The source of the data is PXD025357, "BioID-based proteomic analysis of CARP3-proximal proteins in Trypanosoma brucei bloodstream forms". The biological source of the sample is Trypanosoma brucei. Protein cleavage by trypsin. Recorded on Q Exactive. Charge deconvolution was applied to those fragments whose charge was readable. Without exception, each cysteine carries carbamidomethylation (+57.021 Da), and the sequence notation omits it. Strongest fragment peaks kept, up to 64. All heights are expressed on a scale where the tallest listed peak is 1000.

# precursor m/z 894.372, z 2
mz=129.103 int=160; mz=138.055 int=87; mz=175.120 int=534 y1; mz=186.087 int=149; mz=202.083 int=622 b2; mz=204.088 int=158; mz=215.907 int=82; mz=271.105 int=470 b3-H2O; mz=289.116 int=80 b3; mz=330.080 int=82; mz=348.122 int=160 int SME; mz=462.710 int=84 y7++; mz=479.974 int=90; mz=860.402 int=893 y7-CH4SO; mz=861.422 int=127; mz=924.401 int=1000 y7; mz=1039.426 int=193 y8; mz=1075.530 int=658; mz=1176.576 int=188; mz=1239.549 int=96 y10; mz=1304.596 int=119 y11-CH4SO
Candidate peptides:
1. NSSMESLDPNM[Oxidation]NNYR, 0.90
PTMs: oxidation on M11 | Elemental formula: C70H110N22O29S2 | Intensity explained: 70% | Protein: Paraflagellar rod component, putative (Tb11.01.5100, Q382I7) | Position in protein: 463-477 | Species: Trypanosoma brucei | Observed mass: 1786.729 Da